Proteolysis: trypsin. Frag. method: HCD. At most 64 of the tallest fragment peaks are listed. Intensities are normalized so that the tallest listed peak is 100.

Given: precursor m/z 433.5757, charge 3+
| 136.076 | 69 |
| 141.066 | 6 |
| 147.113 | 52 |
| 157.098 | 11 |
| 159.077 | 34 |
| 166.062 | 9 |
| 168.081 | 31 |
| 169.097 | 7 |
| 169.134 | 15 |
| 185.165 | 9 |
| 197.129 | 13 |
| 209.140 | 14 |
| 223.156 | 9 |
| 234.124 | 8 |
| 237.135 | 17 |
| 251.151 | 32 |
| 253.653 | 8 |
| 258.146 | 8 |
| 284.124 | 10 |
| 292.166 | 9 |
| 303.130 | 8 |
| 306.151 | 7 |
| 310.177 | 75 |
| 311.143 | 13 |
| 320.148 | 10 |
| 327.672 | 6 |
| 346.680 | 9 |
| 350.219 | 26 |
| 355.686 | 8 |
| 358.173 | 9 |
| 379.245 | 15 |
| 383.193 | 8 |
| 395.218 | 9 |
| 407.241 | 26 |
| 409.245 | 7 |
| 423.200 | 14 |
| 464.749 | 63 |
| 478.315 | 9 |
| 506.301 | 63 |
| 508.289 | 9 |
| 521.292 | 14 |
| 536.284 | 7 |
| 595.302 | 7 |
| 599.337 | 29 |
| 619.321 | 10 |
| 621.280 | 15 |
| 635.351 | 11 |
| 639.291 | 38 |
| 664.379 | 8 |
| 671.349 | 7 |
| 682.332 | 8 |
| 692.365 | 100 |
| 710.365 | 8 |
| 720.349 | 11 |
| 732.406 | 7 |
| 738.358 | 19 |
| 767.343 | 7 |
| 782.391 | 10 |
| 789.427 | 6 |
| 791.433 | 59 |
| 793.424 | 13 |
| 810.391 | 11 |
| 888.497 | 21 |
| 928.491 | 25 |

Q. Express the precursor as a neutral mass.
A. Using (m/z − 1.00728) × 3, the mass is 1297.705 Da.

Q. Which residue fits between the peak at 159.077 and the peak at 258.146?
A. Peak-to-peak difference 99.069; matches valine (V), residue mass 99.068.

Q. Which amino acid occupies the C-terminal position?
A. Lysine, K.

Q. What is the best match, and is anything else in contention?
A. TGVLHVGEPVYK - 99%

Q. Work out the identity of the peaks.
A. 147.113 is y1 | 310.177 is y2 | 409.245 is y3 | 506.301 is y4 | 253.653 is y4 2+ | 692.365 is y6 | 791.433 is y7 | 928.491 is y8 | 464.749 is y8 2+ | 521.292 is y9 2+ | 599.337 is y11 2+ | 159.077 is b2 | 258.146 is b3 | 508.289 is b5 | 664.379 is b7 | 793.424 is b8 | 292.166 is y2-H2O | 141.066 is b2-H2O | 157.098 is internal GV | 169.134 is internal PV-CO | 197.129 is internal PV | 209.140 is internal HV-CO | 223.156 is internal LH-CO | 237.135 is internal HV | 251.151 is internal LH | 284.124 is internal GEP | 350.219 is internal VLH | 383.193 is internal VGEP | 407.241 is internal GVLH | 423.200 is internal HVGE | 136.076 is imm(Y)

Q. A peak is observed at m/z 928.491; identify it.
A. You are looking at y8 at m/z 928.491, which corresponds to the last 8 residues (HVGEPVYK), charge 1+.